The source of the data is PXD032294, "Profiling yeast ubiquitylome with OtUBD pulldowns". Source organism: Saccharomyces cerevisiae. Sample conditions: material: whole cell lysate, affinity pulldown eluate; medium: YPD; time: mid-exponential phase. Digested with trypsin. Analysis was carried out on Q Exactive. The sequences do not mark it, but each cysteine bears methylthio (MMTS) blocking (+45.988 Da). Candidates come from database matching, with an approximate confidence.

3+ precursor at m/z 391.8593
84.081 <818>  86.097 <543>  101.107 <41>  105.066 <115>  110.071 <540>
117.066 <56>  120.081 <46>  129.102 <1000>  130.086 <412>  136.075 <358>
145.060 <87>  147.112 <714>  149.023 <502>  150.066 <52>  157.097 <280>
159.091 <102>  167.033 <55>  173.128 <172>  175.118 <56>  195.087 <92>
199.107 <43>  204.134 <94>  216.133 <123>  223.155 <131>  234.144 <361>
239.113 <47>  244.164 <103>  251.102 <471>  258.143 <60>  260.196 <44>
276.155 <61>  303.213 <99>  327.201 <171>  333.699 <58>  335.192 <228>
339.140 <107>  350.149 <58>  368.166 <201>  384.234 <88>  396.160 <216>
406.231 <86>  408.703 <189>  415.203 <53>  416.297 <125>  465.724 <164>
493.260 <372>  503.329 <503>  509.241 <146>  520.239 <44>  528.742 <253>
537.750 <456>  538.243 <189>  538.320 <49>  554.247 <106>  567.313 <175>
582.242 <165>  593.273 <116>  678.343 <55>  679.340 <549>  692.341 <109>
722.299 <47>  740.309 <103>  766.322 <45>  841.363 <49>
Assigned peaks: 84.081 immonium K-NH3; 101.107 immonium K; 110.071 immonium H; 117.066 int GS-CO; 129.102 a_2; 130.086 y_1-NH3; 145.060 int GS; 147.112 y_1; 157.097 b_2; 159.091 immonium W; 195.087 int GH; 216.133 a_3; 234.144 y_2; 239.113 b_6-H2O²⁺; 335.192 y_3; 339.140 int SGGH; 406.231 y_4; 408.703 y_7²⁺; 465.724 y_9²⁺; 493.260 y_5; 509.241 y_10²⁺; 528.742 y_11-H2O²⁺; 537.750 y_11²⁺; 679.340 y_6
Match: VGSGGHWSATSK
Estimated probability: 0.99
Modifications: none; Elemental formula: C50H76N16O17; Monoisotopic mass: 1172.5574 Da; Intensity explained: 56%; Bond coverage: 10 of 11; Residues the ladder does not order: none